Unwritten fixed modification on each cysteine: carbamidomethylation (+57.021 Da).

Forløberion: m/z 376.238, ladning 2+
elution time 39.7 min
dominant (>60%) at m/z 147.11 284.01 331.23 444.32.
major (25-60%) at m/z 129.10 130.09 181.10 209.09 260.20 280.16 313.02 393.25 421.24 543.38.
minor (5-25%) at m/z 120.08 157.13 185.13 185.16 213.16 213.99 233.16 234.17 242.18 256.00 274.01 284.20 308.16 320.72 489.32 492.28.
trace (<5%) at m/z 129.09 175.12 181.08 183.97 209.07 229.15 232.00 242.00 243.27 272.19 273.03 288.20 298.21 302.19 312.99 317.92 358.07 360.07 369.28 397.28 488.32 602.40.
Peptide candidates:
1) (pyro)-QPVLAIK (99%)
Molecular formula: C36H62N8O9; Share of listed intensity explained: 80%; Source protein: Replication protein A 70 kDa DNA-binding subunit (RPA1, P27694); Location: 373-379; Organism: Homo sapiens; Observed mass: 750.461 Da
Fragment ions: y1-18 129.10 | y1-17 130.09 | y1 147.11 | int LA-28 157.13 | a2 181.10 | int LA 185.13 | int VL-28 185.16 | b2 209.09 | int VL 213.16 | y2-18 242.18 | y2 260.20 | y5(2+) 272.19 | a3 280.16 | int VLA 284.20 | int LAI 298.21 | b3 308.16 | y6(2+) 320.72 | y3 331.23 | a4 393.25 | b4 421.24 | y4 444.32 | b5 492.28 | y5 543.38

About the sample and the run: The sample under study is from Homo sapiens. The peptides come from proteins digested with trypsin. The method of fragmentation was HCD.